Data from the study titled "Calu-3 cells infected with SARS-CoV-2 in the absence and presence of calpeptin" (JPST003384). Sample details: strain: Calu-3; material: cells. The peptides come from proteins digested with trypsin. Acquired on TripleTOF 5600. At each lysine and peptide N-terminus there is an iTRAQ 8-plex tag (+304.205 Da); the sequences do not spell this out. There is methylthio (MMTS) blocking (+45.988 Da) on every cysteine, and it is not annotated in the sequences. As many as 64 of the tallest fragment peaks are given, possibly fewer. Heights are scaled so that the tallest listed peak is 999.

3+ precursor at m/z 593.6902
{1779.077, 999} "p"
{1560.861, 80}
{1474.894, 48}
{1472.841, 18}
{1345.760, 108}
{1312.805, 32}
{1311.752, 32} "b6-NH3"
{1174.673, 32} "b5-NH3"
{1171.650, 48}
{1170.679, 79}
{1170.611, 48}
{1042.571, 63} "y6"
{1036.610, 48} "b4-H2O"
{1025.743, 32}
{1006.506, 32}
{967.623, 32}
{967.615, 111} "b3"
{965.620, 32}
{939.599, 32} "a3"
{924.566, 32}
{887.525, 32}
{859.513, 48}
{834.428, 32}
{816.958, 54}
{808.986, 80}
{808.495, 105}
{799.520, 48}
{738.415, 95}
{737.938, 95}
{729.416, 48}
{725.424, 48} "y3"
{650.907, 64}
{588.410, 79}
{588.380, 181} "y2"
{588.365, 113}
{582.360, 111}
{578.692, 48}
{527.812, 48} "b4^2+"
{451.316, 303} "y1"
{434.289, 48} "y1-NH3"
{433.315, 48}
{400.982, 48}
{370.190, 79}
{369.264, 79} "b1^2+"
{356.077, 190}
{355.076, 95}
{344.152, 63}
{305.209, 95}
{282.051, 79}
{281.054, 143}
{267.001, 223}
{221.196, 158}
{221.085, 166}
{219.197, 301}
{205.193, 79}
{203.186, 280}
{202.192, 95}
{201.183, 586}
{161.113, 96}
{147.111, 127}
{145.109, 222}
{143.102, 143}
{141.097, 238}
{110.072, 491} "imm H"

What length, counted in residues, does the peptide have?
The peptide is 7 residues long.

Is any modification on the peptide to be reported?
None.

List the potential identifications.
KTESHHK [0.95]